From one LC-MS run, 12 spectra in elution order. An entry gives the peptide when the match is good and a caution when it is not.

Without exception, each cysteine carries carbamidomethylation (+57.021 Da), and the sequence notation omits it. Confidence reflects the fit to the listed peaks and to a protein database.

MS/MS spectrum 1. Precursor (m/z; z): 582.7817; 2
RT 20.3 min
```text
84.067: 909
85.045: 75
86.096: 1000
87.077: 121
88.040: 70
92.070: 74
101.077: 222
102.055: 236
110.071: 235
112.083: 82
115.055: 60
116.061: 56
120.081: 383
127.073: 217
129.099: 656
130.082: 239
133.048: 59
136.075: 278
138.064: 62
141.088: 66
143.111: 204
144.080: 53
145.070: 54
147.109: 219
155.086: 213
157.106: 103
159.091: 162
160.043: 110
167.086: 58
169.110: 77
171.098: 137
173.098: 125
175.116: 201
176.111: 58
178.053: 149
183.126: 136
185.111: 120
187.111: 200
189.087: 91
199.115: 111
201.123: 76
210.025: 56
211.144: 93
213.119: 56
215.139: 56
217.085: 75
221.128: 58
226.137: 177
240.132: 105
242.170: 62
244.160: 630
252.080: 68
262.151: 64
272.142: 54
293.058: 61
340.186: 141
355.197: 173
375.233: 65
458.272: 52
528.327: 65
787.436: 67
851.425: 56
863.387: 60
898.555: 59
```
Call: TSLSSSDGTGPR (very low, 20%) or RDDRSWSSR (very low, 5%) or another sequence or form (medium, 75%)
More than one peptide fits the precursor and some of the fragments.
Explained peaks (top candidate): 175.116 is y1 | 863.387 is y9 | 189.087 is b2 | 86.096 is imm(L/I) | 88.040 is imm(D)

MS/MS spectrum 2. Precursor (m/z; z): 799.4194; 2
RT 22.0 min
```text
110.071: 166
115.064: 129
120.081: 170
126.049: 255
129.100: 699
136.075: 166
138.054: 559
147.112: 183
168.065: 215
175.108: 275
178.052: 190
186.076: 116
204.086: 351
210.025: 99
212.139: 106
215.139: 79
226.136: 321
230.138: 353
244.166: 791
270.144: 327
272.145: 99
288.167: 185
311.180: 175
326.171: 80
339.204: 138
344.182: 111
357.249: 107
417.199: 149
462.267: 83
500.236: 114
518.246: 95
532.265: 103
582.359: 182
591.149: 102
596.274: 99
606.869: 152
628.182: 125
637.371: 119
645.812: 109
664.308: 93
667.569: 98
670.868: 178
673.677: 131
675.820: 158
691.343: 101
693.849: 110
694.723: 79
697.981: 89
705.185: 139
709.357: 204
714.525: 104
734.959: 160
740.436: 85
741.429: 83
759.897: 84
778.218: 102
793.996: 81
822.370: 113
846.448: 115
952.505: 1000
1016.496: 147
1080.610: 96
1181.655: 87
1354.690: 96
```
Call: SSIETKPDASPQLPK (high, 99%)
Explained peaks: 147.112 is y1 | 244.166 is y2 | 357.249 is y3 | 582.359 is y5 | 740.436 is y7 | 952.505 is y9 | 1080.610 is y10 | 1181.655 is y11 | 417.199 is b4 | 518.246 is b5 | 1016.496 is b10 | 1354.690 is b13 | 270.144 is b3-H2O | 500.236 is b5-H2O | 326.171 is internal-IET-H2O | 339.204 is internal-PQL | 344.182 is internal-IET

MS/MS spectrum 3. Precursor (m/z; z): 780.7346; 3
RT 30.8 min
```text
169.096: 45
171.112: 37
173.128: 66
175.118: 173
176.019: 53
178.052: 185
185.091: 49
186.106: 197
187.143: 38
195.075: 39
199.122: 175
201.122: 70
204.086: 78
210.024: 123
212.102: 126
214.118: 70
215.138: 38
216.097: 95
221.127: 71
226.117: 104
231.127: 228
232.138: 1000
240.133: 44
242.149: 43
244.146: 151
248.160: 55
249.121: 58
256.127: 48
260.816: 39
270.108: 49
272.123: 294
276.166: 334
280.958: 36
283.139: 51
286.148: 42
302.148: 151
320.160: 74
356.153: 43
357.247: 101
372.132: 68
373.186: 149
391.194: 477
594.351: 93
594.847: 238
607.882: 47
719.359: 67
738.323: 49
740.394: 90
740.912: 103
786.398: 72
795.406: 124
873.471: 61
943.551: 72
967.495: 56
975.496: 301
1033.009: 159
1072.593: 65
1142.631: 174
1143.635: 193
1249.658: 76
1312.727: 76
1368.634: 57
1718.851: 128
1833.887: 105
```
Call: no reliable match

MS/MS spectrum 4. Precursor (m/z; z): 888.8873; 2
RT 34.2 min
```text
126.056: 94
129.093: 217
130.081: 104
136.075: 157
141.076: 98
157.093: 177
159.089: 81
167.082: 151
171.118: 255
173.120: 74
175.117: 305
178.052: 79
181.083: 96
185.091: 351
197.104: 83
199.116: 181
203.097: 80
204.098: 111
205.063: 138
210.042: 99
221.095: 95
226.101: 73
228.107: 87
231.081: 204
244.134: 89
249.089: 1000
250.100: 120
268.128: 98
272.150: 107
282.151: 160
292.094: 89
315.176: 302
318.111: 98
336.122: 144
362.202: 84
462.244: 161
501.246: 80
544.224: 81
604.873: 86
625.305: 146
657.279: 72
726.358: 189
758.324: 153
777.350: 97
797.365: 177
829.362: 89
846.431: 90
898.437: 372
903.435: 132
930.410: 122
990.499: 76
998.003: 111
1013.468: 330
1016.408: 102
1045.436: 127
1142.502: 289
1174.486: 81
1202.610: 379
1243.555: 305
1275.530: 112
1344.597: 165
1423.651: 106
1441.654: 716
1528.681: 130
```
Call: VVYENGVFM(ox)CAEGTGK (very low, 30%) or another sequence or form (medium, 70%)
Explained peaks: 1016.408 is y9 | 362.202 is b3 | 136.075 is imm(Y)

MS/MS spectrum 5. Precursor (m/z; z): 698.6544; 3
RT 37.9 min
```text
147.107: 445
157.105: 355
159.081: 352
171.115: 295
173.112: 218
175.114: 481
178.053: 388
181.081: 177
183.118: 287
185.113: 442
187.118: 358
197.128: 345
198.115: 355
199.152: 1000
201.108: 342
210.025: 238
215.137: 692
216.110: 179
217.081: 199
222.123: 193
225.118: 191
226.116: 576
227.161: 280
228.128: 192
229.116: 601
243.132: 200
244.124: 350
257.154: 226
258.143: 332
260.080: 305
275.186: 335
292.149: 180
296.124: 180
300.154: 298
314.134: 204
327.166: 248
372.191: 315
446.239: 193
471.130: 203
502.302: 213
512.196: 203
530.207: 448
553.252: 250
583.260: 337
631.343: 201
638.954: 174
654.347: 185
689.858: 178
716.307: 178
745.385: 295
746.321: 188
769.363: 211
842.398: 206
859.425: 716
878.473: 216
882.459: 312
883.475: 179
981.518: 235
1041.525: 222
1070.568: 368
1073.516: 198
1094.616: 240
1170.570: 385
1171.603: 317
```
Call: ELFGCPSETDVNNENLQK (fairly high, 90%)
Explained peaks: 502.302 is y4 | 631.343 is y5 | 745.385 is y6 | 859.425 is y7 | 1073.516 is y9 | 243.132 is b2 | 258.143 is y2-NH3 | 842.398 is y7-NH3 | 372.191 is b3-H2O | 215.137 is a2

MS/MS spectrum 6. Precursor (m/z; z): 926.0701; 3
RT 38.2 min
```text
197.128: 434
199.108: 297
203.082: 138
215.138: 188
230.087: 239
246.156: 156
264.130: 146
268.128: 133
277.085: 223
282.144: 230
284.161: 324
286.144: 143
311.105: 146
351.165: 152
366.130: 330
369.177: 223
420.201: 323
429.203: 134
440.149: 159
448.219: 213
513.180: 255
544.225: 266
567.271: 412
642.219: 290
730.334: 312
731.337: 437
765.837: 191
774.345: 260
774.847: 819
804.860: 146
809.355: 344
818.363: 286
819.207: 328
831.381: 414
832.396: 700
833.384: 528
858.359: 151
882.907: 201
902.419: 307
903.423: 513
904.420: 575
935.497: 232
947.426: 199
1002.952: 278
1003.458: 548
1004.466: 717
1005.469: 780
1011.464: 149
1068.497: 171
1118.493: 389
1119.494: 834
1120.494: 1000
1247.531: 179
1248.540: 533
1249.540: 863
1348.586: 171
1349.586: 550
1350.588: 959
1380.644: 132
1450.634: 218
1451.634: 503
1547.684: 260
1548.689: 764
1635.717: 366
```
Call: SDYM(ox)EIQEGVNNSNEDFREENLK (fairly high, 90%)
Explained peaks: 935.497 is y7 | 1380.644 is y11 | 804.860 is y13^2 | 882.907 is y15^2 | 947.426 is y16^2 | 1011.464 is y17^2 | 366.130 is b3 | 642.219 is b5 | 1002.952 is y17-NH3^2 | 1003.458 is y17-NH3^2 iso1

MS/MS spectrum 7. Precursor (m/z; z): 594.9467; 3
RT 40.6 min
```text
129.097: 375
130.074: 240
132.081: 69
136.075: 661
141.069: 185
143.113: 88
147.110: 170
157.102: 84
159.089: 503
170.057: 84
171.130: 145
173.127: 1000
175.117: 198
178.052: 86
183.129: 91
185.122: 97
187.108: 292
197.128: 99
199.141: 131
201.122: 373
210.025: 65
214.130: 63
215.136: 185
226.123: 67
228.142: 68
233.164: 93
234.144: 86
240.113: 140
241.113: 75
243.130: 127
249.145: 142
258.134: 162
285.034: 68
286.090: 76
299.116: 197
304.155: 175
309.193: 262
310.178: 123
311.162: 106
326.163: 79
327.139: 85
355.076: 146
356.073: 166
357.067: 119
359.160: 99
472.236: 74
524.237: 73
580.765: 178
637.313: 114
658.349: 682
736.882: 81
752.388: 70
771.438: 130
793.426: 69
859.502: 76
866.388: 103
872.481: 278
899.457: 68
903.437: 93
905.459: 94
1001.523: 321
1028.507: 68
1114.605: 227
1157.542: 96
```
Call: ADYYLEEFKENAYK (fairly high, 90%)
Explained peaks: 147.110 is y1 | 310.178 is y2 | 752.388 is y6 | 899.457 is y7 | 1028.507 is y8 | 1157.542 is y9 | 136.075 is imm(Y)

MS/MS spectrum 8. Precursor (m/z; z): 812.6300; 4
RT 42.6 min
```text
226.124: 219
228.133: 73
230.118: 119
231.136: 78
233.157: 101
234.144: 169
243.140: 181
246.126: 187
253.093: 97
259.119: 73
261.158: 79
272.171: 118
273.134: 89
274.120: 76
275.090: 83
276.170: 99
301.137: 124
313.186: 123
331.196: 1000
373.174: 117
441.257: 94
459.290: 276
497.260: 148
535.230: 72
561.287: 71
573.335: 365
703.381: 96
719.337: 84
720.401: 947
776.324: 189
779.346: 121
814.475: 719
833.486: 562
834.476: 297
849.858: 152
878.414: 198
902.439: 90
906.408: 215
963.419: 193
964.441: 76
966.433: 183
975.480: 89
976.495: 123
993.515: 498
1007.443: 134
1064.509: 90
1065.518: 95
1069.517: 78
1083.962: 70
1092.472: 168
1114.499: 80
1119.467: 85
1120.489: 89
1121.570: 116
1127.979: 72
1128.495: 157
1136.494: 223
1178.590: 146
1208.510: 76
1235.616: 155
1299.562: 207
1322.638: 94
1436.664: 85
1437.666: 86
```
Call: KFTQCNVEEYHDFLNSGGGACLFNKPSK (high, 99%)
Explained peaks: 234.144 is y2 | 331.196 is y3 | 459.290 is y4 | 573.335 is y5 | 720.401 is y6 | 833.486 is y7 | 993.515 is y8 | 497.260 is y8^2 | 1121.570 is y10 | 561.287 is y10^2 | 1178.590 is y11 | 1235.616 is y12 | 1322.638 is y13 | 276.170 is b2 | 779.346 is b6 | 878.414 is b7 | 1007.443 is b8 | 1136.494 is b9 | 1299.562 is b10 | 776.324 is b12^2 | 849.858 is b13^2 | 906.408 is b14^2 | 963.419 is b15^2 | 1092.472 is b19^2 | 1127.979 is b20^2 | 313.186 is y3-H2O | 703.381 is y6-NH3 | 976.495 is y8-NH3 | 1119.467 is b9-NH3 | 1083.962 is b19-NH3^2 | 228.133 is internal-LN | 246.126 is internal-CL-CO | 253.093 is internal-HD | 261.158 is internal-FL | 274.120 is internal-CL | 535.230 is internal-CLFN

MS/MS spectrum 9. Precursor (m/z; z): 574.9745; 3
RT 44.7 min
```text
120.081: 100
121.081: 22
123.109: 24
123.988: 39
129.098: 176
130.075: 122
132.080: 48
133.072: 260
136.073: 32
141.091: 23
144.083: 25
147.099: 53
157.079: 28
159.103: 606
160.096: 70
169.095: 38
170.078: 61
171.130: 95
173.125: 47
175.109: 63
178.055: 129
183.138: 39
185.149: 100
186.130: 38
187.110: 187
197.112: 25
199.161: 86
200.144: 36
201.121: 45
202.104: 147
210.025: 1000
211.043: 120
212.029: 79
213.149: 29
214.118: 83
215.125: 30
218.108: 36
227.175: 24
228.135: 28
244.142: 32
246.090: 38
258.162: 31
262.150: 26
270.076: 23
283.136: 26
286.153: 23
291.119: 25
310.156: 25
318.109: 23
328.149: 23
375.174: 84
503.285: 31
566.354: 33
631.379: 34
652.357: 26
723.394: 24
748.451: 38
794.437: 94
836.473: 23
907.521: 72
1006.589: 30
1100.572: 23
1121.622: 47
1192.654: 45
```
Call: SVVNMADVIYKDQLK (fairly high, 90%)
Explained peaks: 503.285 is y4 | 631.379 is y5 | 794.437 is y6 | 907.521 is y7 | 1006.589 is y8 | 1121.622 is y9 | 1192.654 is y10 | 187.110 is b2 | 169.095 is b2-H2O

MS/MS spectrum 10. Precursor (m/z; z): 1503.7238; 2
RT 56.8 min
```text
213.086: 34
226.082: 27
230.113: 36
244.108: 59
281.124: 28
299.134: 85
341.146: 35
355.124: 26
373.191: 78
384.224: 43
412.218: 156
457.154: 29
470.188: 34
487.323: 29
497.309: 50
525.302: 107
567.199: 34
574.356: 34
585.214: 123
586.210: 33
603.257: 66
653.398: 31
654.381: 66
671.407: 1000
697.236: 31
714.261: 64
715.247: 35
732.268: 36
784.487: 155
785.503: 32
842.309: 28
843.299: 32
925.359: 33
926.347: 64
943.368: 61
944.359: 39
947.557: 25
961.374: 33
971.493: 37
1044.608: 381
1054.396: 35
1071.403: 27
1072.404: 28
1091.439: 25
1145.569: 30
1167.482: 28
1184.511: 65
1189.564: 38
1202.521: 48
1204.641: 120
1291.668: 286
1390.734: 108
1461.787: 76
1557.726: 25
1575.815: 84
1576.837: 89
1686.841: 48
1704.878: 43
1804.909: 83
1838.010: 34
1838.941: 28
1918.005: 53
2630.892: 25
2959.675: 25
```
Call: ETENEEQTQLTQNAVSCPYLPSNLLK (high, 99%)
Explained peaks: 487.323 is y4 | 574.356 is y5 | 671.407 is y6 | 784.487 is y7 | 947.557 is y8 | 1044.608 is y9 | 1204.641 is y10 | 1291.668 is y11 | 1390.734 is y12 | 1461.787 is y13 | 1575.815 is y14 | 1804.909 is y16 | 1918.005 is y17 | 732.268 is b6 | 961.374 is b8 | 1202.521 is b10 | 653.398 is y6-H2O | 654.381 is y6-NH3 | 1686.841 is y15-NH3 | 213.086 is b2-H2O | 457.154 is b4-NH3 | 585.214 is b5-H2O | 714.261 is b6-H2O | 715.247 is b6-NH3 | 842.309 is b7-H2O | 843.299 is b7-NH3 | 943.368 is b8-H2O | 944.359 is b8-NH3 | 1072.404 is b9-NH3 | 1184.511 is b10-H2O | 230.113 is internal-QT | 281.124 is internal-PSN-H2O | 299.134 is internal-PSN | 412.218 is internal-LPSN | 525.302 is internal-PSNLL

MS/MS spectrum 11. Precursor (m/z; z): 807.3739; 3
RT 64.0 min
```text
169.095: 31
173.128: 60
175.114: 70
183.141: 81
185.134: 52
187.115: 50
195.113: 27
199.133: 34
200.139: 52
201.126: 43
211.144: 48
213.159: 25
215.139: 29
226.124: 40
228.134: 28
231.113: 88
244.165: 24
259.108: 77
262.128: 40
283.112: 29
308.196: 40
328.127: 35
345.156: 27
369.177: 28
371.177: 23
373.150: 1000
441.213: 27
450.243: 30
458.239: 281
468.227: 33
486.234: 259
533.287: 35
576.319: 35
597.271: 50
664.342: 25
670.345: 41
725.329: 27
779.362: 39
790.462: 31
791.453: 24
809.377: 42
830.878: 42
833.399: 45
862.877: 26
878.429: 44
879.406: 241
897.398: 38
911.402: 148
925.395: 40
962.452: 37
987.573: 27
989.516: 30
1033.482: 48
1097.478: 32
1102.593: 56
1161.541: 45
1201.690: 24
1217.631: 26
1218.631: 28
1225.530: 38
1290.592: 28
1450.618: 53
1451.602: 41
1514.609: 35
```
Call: (pyro)-QFNLIPPICEQAEYHM(ox)FQR (high, 99%)
Explained peaks: 450.243 is y3 | 597.271 is y4 | 897.398 is y6 | 1097.478 is y8 | 1225.530 is y9 | 1514.609 is y11 | 862.877 is y13^2 | 911.402 is y14^2 | 259.108 is b2 | 373.150 is b3 | 486.234 is b4 | 833.399 is y6-CH4SO | 1033.482 is y8-CH4SO | 1161.541 is y9-CH4SO | 1450.618 is y11-CH4SO | 830.878 is y13-CH4SO^2 | 879.406 is y14-CH4SO^2 | 468.227 is b4-H2O | 231.113 is a2 | 345.156 is a3 | 458.239 is a4 | 195.113 is internal-PP | 200.139 is internal-NL-CO | 211.144 is internal-IP | 228.134 is internal-NL | 308.196 is internal-IPP | 725.329 is internal-PPICEQ

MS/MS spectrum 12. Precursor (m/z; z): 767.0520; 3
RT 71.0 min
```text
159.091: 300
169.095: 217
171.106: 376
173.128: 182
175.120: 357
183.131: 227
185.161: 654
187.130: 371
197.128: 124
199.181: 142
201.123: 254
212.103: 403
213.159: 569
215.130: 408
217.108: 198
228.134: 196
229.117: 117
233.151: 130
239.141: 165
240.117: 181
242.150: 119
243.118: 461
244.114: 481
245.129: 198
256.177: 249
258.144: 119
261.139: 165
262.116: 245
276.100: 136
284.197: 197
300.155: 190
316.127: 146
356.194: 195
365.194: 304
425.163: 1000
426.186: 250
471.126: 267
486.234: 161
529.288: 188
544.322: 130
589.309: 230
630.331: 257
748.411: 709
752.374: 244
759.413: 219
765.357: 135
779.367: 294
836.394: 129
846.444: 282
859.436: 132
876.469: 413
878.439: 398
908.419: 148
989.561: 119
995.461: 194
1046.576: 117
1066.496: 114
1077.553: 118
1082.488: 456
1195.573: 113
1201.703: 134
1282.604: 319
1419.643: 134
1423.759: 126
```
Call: LQQM(ox)LFSDSPFLQGFLQQR (fairly high, 90%)
Explained peaks: 175.120 is y1 | 544.322 is y4 | 748.411 is y6 | 876.469 is y7 | 989.561 is y8 | 242.150 is b2 | 630.331 is b5 | 1066.496 is b9 | 859.436 is y7-NH3

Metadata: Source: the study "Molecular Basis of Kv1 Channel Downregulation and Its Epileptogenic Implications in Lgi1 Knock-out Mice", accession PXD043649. This one is from Mus musculus. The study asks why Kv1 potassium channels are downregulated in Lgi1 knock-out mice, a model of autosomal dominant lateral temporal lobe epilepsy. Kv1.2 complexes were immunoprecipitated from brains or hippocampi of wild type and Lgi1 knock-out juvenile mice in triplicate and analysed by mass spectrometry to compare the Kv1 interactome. Brain homogenate, CHAPS-solubilised, anti-Kv1.2 immunoprecipitation; proteins stacked in gel, reduced, alkylated, trypsin/LysC digested; nanoLC (Ultimate 3000) on Q Exactive. Experimental condition: extract: anti-Kv1.2 immunoprecipitate (CHAPS-solubilised). The digestion used trypsin. The experiment used Q Exactive as its mass spectrometer.